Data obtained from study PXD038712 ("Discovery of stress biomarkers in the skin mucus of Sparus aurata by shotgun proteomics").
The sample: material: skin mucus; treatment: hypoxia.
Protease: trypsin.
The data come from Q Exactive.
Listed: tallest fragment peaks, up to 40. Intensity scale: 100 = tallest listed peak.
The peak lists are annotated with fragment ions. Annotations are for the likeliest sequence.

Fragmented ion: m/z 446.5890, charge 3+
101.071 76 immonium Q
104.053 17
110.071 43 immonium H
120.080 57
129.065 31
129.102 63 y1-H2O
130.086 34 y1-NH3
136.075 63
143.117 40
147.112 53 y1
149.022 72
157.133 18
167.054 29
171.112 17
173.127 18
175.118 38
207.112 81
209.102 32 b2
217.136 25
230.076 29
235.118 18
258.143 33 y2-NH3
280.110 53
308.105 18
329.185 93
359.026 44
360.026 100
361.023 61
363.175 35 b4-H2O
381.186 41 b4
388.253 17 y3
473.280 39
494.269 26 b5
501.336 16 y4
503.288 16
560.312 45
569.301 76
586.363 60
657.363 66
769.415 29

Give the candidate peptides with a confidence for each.
HAATLSQQLLQK
Confidence in the match: 0.99

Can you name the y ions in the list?
y1, y3 and y4.

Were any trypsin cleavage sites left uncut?
No, none.